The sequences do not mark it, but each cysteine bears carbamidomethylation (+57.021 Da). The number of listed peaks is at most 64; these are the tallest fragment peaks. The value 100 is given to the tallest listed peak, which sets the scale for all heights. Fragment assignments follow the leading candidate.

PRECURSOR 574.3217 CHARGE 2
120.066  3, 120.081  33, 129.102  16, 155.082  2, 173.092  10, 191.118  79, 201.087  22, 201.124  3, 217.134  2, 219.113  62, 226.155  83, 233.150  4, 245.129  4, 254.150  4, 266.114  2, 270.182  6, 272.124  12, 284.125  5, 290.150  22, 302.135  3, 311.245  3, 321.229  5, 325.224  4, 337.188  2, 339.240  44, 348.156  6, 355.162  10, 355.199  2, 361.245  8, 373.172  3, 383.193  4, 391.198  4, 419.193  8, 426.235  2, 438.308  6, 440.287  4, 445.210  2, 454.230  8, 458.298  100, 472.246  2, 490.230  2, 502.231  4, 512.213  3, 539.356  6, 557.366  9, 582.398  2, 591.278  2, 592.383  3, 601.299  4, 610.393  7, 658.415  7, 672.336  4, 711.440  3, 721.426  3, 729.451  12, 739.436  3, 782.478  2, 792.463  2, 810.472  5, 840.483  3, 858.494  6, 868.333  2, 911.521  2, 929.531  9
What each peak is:
120.066: y1 +T
233.150: y2 +I
361.245: y3 +K
458.298: y4 +P
557.366: y5 +V
658.415: y6 +T
729.451: y7 +A
858.494: y8 +E
929.531: y9 +A
219.113: b2 +AF
290.150: b3 +A
419.193: b4 +E
490.230: b5 +A
591.278: b6 +T
440.287: y4-H2O
539.356: y5-H2O
270.182: y5-H2O++
711.440: y7-H2O
840.483: y8-H2O
911.521: y9-H2O
672.336: b7-H2O
191.118: a2
391.198: a4
155.082: int(AT-H2O)
173.092: int(AT)
201.087: int(AE)
201.124: int(TV)
226.155: int(PK)
272.124: int(AEA)
284.125: int(EAT-H2O)
302.135: int(EAT)
325.224: int(VPK)
339.240: int(PKI)
348.156: int(FAE)
373.172: int(AEAT)
438.308: int(VPKI)
120.081: imm. F
Best match: AFAEATVPKIT (99%)
Modifications: none
Elemental formula: C53H86N12O16
Monoisotopic mass: 1146.6285 Da
Error: +0.3 ppm
Intensity explained: 85%
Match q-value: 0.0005
Protein: Propionyl-CoA carboxylase beta chain, mitochondrial (pccb-1, Q20676)
Position in protein: 414-424
Organism: Caenorhabditis elegans
Neutral mass: 1146.629 Da
Termini: one end was not made by the enzyme

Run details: The analysed material came from Caenorhabditis elegans. The digesting enzyme was chymotrypsin.